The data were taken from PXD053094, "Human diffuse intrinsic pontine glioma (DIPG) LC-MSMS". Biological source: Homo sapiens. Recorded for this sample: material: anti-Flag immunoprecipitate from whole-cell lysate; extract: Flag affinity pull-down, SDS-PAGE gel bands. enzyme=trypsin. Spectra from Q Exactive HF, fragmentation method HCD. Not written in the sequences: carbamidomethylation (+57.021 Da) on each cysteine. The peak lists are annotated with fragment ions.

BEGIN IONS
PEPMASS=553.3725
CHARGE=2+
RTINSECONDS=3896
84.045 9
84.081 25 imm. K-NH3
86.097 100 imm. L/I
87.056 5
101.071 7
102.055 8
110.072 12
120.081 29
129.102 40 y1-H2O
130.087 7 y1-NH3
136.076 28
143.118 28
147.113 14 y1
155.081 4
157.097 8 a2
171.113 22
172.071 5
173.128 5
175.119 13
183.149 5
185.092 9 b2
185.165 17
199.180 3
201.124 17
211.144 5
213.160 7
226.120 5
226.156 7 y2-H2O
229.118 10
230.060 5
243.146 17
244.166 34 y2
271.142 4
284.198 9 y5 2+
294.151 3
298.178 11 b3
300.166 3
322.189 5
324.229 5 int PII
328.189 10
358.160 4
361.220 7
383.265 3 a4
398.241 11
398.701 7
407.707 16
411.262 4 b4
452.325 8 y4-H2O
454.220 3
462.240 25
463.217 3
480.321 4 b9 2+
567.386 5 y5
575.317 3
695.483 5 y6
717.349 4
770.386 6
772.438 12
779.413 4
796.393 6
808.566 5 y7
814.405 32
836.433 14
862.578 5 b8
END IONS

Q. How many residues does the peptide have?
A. 10 amino acid residues.

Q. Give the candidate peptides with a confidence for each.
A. SPIIKPLIPK
P(correct): 99%

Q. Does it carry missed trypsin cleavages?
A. Zero missed sites.

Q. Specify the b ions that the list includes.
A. b2, b3, b4, b8 and b9.

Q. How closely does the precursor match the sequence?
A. Taking 553.3708 as the calculated m/z, the error equals +3.1 ppm.